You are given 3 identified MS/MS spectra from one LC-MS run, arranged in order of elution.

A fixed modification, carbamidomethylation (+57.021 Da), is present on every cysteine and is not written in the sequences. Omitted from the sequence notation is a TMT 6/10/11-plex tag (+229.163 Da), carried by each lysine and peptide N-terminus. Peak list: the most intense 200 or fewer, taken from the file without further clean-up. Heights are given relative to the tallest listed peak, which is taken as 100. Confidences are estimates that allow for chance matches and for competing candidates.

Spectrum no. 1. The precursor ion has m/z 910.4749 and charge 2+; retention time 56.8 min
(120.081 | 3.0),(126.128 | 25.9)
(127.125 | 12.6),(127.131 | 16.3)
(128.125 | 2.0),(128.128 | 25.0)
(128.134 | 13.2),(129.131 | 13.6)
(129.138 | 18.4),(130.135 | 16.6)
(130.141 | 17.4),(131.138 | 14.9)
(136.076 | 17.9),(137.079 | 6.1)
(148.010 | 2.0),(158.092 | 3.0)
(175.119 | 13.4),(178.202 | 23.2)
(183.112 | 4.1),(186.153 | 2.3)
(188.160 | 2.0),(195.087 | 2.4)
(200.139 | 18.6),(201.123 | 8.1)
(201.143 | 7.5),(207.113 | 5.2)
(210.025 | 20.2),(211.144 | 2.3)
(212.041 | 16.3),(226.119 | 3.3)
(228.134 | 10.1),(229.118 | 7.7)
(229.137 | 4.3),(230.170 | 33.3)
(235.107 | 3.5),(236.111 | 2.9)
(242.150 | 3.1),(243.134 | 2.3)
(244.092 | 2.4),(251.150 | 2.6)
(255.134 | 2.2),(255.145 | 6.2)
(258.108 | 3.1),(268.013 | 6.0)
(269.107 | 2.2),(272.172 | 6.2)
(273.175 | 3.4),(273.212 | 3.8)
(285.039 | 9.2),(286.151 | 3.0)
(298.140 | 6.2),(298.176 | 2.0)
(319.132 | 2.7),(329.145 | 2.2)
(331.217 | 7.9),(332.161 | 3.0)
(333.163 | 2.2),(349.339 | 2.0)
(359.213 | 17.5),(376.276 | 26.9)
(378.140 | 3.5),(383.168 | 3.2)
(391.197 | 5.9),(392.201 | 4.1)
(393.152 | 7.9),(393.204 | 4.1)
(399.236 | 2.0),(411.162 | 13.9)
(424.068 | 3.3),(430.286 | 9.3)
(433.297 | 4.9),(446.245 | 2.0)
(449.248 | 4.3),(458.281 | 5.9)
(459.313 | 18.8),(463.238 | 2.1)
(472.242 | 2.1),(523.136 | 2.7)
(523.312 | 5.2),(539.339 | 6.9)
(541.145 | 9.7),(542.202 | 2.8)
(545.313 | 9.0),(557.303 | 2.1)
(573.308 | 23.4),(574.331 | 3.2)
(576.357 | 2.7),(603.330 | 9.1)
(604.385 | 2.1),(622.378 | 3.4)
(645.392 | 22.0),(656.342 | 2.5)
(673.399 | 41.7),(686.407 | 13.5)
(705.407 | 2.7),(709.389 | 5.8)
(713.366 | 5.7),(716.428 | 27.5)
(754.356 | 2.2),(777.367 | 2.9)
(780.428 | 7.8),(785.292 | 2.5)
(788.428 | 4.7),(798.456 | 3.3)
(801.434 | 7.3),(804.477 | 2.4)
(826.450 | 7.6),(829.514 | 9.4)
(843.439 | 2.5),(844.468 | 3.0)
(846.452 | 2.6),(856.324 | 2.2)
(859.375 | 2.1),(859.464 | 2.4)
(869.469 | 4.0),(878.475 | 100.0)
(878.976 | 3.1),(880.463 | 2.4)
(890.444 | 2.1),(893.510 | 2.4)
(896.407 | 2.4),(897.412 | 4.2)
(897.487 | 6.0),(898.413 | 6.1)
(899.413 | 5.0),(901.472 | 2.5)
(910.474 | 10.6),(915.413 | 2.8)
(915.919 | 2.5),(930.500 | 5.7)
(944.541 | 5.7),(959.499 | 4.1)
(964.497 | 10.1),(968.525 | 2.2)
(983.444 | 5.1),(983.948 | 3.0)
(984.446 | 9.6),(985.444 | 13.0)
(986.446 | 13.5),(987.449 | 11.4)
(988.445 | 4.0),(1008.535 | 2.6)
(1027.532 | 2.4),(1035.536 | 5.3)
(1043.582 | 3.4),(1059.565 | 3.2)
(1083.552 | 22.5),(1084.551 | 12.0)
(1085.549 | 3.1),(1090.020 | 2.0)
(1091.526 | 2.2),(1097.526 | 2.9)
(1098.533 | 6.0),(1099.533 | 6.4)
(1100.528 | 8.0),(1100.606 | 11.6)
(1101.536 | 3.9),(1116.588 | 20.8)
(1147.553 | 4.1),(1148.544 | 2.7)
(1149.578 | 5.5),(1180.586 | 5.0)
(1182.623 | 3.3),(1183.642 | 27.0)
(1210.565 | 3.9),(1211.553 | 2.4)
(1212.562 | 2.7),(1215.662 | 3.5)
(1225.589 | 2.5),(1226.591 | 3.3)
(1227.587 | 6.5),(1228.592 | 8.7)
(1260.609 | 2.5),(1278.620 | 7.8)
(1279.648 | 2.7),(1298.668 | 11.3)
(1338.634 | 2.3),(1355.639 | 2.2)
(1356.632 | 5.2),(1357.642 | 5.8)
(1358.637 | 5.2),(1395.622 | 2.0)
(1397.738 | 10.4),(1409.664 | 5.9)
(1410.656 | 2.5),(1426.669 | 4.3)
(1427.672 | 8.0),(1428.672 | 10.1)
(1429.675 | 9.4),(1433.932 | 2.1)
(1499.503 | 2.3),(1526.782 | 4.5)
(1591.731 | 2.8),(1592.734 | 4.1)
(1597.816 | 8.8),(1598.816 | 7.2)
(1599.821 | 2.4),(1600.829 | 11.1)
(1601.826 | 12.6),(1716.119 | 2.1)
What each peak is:
* 878.475 = prec-CH4SO 2+
* 673.399 = y6
* 230.170 = intact tag
* 1183.642 = y12-CH4SO
* 126.128 = tag reporter
* 128.128 = tag reporter
* 573.308 = b3
* 1083.552 = b9-CH4SO
* 129.138 = tag reporter
* 359.213 = b1
* 130.141 = tag reporter
* 130.135 = tag reporter
* 127.131 = tag reporter
* 131.138 = tag reporter
* 129.131 = tag reporter
* 175.119 = y1
* 128.134 = tag reporter
* 127.125 = tag reporter
* 1084.551 = b9-CH4SO 13C
* 1100.606 = y11
* 1298.668 = y13-CH4SO
* 910.474 = prec 2+
* 1397.738 = y14-CH4SO
* 430.286 = a2
* 545.313 = a3
* 331.217 = a1
* 826.450 = b6-CH4SO
* 897.487 = b7-CH4SO
* 458.281 = b2
* 713.366 = b5-CH4SO
* 930.500 = y9
* 788.428 = y7
* 1147.553 = b9
* 1043.582 = y10
* 1182.623 = b10-CH4SO
* 574.331 = y5
* 878.976 = prec-CH4SO 2+ 13C
* 1085.549 = b9-CH4SO 13C2
* 286.151 = y2-NH3
* 158.092 = y1-NH3
* 777.367 = b5
* 901.472 = prec-H2O 2+
* 656.342 = b4-CH4SO
* 859.464 = y8
* 968.525 = b8-CH4SO
* 890.444 = b6
* 557.303 = y5-NH3
* 128.125 = tag reporter
* 399.236 = y3-NH3
Candidates, best first:
- EVDM[Oxidation]GLAADVGTLQR, probability 99%
Protein match: Delta(3,5)-Delta(2,4)-dienoyl-CoA isomerase, mitochondrial (Ech1, O35459); Neutral mass: 1818.935 Da

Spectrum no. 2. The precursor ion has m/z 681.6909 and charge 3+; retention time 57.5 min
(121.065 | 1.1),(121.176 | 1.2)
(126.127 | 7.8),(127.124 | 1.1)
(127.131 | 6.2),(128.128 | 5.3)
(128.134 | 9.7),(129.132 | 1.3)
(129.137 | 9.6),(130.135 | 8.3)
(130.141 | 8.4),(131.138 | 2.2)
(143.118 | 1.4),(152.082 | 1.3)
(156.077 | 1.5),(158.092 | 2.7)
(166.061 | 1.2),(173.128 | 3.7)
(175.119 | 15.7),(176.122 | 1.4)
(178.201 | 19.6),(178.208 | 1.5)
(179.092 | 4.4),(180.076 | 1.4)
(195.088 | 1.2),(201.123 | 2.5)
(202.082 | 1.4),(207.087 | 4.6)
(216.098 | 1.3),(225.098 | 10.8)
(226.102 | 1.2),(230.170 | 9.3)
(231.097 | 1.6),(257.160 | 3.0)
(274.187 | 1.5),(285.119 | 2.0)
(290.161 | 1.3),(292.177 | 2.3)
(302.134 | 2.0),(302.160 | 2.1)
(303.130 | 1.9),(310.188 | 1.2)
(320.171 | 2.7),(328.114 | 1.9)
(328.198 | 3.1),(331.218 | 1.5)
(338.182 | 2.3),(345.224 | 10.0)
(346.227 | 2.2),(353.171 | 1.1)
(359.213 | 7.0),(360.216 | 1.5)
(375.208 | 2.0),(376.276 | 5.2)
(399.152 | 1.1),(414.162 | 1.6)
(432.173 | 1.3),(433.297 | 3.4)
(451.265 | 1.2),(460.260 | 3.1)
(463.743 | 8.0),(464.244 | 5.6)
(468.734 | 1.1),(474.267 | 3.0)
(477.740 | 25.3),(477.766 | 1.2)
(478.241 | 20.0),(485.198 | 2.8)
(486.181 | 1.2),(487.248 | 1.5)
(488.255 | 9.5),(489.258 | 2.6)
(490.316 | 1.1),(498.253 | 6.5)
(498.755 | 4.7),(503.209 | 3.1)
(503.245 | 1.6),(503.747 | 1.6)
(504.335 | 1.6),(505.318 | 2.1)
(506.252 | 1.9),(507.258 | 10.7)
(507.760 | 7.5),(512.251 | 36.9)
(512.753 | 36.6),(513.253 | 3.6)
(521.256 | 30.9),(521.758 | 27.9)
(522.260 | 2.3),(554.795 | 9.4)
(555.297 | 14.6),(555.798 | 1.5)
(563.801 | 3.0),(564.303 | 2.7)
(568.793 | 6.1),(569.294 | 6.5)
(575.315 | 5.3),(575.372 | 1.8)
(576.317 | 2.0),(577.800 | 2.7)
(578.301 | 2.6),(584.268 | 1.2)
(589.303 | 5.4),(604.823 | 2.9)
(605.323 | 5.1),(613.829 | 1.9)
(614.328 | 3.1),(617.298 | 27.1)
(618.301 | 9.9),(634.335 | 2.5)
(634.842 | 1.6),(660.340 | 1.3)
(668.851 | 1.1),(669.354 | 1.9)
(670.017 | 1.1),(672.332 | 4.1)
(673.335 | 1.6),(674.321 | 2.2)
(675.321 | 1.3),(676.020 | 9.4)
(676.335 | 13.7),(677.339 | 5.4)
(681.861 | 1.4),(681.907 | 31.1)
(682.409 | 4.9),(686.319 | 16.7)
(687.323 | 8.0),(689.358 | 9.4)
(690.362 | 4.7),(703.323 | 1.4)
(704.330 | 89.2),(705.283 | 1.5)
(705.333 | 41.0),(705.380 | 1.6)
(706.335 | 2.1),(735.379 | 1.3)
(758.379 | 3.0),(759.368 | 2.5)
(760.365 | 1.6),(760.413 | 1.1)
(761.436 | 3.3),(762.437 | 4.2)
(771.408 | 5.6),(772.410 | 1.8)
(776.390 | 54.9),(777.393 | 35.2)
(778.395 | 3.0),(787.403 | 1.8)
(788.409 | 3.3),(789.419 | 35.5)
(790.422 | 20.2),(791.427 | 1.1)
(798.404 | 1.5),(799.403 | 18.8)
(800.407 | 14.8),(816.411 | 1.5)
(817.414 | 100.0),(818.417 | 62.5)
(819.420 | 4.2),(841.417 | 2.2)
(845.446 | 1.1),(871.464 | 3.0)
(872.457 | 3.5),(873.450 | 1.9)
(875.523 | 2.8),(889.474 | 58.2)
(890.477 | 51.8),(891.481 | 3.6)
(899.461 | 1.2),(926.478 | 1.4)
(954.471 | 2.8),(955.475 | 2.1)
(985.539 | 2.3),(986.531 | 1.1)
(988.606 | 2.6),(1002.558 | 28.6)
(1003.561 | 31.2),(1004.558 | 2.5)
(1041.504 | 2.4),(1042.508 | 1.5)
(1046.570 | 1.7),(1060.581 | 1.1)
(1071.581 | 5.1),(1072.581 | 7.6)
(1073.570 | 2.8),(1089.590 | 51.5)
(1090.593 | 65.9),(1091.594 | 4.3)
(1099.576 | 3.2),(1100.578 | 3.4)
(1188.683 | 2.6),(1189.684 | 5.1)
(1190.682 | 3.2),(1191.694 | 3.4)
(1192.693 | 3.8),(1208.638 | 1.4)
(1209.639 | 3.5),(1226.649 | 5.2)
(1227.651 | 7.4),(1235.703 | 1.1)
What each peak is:
* 817.414 = b5
* 704.330 = b4
* 1090.593 = y10 13C
* 818.417 = b5 13C
* 889.474 = y8
* 776.390 = y7
* 890.477 = y8 13C
* 1089.590 = y10
* 705.333 = b4 13C
* 512.251 = b7-H2O 2+
* 512.753 = b7-H2O 2+ 13C
* 789.419 = a5
* 777.393 = y7 13C
* 1003.561 = y9 13C
* 521.256 = b7 2+
* 1002.558 = y9
* 521.758 = b7 2+ 13C
* 617.298 = b3
* 477.740 = b6 2+
* 790.422 = a5 13C
* 478.241 = b6 2+ 13C
* 799.403 = b5-H2O
* 686.319 = b4-H2O
* 175.119 = y1
* 800.407 = b5-H2O 13C
* 676.335 = a4
* 225.098 = int(HS)
* 345.224 = y3
* 618.301 = b3 13C
* 128.134 = tag reporter
* 129.137 = tag reporter
* 488.255 = b2
* 676.020 = prec-NH3 3+
* 689.358 = y6
* 230.170 = intact tag
* 130.141 = tag reporter
* 130.135 = tag reporter
* 687.323 = b4-H2O 13C
* 126.127 = tag reporter
* 1227.651 = y11 13C
* 359.213 = b1
* 569.294 = b8-H2O 2+ 13C
* 127.131 = tag reporter
* 568.793 = b8-H2O 2+
* 677.339 = a4 13C
* 589.303 = a3
* 575.315 = y5
* 128.128 = tag reporter
* 1226.649 = y11
* 1071.581 = y10-H2O
* 690.362 = y6 13C
* 207.087 = int(HS-H2O)
* 1091.594 = y10 13C2
* 819.420 = b5 13C2
* 672.332 = y6-NH3
* 173.128 = int(SL-CO)
* 891.481 = y8 13C2
* 513.253 = b7-H2O 2+ 13C2
* 460.260 = a2
* 328.198 = y3-NH3
* 257.160 = y2-NH3
* 758.379 = y7-H2O
* 474.267 = y4
* 871.464 = y8-H2O
* 778.395 = y7 13C2
* 604.823 = y11-H2O 2+
* 954.471 = b6
* 577.800 = b8 2+
* 158.092 = y1-NH3
* 320.171 = int(SLH-H2O)
* 489.258 = b2 13C
* 578.301 = b8 2+ 13C
* 1004.558 = y9 13C2
* 201.123 = int(SL)
* 759.368 = y7-NH3
* 634.335 = b9 2+
* 1041.504 = b7
* 522.260 = b7 2+ 13C2
* 985.539 = y9-NH3
* 338.182 = int(SLH)
* 346.227 = y3 13C
* 131.138 = tag reporter
* 841.417 = b13-NH3 2+
* 706.335 = b4 13C2
* 955.475 = b6 13C
* 302.134 = int(TEA)
* 576.317 = y5 13C
* 285.119 = int(SNT-H2O)
* 613.829 = y11 2+
* 303.130 = int(SNT)
* 231.097 = int(TE)
* 760.365 = y7-NH3 13C
* 634.842 = b9 2+ 13C
* 673.335 = y6-NH3 13C
* 331.218 = a1
* 1042.508 = b7 13C
* 360.216 = b1 13C
* 274.187 = y2
* 1208.638 = y11-H2O
* 926.478 = a6
* 202.082 = int(SN)
* 176.122 = y1 13C
* 216.098 = int(NT)
* 432.173 = int(SNTE)
* 129.132 = tag reporter
* 226.102 = int(HS) 13C
* 451.265 = int(LHSI)
* 668.851 = b10-H2O 2+
* 127.124 = tag reporter
* 468.734 = b6-H2O 2+
* 791.427 = a5 13C2
Candidates, best first:
- EEESLHSIISNTEAVR, probability 99%
Protein match: Heat shock protein 75 kDa, mitochondrial (Trap1, Q9CQN1); Neutral mass: 2042.051 Da

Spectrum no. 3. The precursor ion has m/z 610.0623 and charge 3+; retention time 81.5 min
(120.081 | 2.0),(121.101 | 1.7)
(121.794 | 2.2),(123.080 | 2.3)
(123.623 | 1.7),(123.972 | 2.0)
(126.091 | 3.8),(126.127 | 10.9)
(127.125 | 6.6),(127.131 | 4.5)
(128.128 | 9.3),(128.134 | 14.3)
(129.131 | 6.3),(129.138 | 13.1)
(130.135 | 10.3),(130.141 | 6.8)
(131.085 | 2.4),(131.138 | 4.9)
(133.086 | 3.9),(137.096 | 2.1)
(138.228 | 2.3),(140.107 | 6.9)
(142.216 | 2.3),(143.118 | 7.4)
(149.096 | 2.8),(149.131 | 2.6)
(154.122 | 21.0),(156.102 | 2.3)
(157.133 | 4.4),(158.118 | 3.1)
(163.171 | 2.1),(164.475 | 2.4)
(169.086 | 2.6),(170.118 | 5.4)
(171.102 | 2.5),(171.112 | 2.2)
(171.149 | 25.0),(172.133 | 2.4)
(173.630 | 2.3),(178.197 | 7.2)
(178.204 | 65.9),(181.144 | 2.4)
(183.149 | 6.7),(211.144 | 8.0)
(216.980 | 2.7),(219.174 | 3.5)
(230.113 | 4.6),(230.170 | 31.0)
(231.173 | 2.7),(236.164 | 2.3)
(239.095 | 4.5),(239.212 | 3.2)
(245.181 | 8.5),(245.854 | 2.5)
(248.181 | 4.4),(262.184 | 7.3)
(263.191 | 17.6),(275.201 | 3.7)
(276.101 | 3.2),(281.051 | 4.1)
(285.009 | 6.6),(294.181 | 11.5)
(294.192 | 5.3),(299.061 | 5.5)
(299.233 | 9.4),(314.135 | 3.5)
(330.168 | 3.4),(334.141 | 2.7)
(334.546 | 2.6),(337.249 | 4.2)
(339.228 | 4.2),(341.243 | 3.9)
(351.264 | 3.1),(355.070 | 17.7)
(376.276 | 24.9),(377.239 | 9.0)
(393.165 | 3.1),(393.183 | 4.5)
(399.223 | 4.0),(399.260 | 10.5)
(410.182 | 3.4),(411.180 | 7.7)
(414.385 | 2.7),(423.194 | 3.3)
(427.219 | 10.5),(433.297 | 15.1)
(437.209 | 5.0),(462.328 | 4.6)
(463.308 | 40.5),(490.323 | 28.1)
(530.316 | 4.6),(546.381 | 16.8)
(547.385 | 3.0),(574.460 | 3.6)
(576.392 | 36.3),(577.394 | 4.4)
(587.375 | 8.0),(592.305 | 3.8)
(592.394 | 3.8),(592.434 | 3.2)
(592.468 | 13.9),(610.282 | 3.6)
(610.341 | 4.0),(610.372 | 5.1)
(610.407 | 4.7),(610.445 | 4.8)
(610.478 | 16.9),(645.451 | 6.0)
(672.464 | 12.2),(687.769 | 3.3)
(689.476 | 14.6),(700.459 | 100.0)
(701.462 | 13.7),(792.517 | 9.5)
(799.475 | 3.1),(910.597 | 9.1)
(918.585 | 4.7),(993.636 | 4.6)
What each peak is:
* 700.459 = b4
* 463.308 = y2
* 576.392 = y3
* 230.170 = intact tag
* 490.323 = b2
* 376.276 = y1
* 689.476 = y4
* 128.134 = tag reporter
* 701.462 = b4 13C
* 129.138 = tag reporter
* 672.464 = a4
* 126.127 = tag reporter
* 130.135 = tag reporter
* 128.128 = tag reporter
* 910.597 = b6
* 377.239 = b1
* 587.375 = b3
* 130.141 = tag reporter
* 127.125 = tag reporter
* 129.131 = tag reporter
* 131.138 = tag reporter
* 918.585 = y6
* 993.636 = b7-H2O
* 462.328 = a2
* 127.131 = tag reporter
* 577.394 = y3 13C
* 231.173 = intact tag 13C
* 120.081 = imm. F
Candidates, best first:
- FLPLPLTQLLSK, probability 99%
Protein match: All-trans-retinol 13,14-reductase (Retsat, Q64FW2); Neutral mass: 1827.165 Da

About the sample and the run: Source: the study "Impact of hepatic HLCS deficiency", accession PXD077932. Organism(s): Mus musculus. Sample details: run type: fraction series; material: liver; genotype: Hlcs floxed; time: 24 h fasted; tmt mix: eGFP-injected control and iCre-injected Hlcs liver knockout; fraction: 22. The digestion used trypsin. Spectra were recorded on Orbitrap Fusion Lumos using HCD fragmentation.